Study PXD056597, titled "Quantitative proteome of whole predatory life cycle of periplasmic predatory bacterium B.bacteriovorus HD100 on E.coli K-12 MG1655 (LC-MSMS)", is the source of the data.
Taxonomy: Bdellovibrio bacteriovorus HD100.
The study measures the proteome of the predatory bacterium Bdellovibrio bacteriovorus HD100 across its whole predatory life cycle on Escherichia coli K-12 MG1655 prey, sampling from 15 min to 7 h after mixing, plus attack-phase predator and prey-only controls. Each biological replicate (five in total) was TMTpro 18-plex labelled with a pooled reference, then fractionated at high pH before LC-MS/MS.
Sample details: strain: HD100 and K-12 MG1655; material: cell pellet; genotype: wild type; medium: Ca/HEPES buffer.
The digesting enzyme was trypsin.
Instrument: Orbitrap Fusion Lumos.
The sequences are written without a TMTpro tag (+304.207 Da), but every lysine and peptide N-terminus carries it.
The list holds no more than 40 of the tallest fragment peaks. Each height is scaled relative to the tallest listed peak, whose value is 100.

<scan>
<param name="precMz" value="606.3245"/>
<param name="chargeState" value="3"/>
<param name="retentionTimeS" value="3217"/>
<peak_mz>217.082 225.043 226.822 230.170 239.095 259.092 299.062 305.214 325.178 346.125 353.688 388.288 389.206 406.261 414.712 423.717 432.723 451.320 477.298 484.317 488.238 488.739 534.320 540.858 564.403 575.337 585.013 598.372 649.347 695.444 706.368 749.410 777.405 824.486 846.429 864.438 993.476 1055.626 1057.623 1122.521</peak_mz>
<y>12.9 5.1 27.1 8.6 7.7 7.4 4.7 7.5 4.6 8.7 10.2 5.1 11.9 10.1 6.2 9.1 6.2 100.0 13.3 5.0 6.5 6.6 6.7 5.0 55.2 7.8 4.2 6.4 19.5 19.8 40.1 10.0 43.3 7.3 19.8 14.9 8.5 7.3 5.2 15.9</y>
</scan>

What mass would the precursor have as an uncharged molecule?
(m/z − 1.00728) × 3 = 1815.952 Da.

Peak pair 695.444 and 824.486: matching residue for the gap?
gap=129.042; residue=glutamate (E); residue mass=129.043

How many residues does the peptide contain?
The peptide has 12 residues.

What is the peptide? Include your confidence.
TAGDGASEEMLK [confident]

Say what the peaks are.
y1+ (451.320); y2+ (564.403); y3+ (695.444); y4+ (824.486); b1+ (406.261); b2+ (477.298); b3+ (534.320); b4+ (649.347); b5+ (706.368); b6+ (777.405); b7+ (864.438); b8+ (993.476); b9+ (1122.521); b7-H2O+ (846.429); a6+ (749.410); internal SE (217.082); internal EE (259.092); internal SEE (346.125); intact tag (305.214)

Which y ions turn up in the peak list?
y1, y2, y3 and y4.

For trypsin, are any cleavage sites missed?
No missed cleavages.

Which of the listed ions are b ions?
b1, b2, b3, b4, b5, b6, b7, b8 and b9.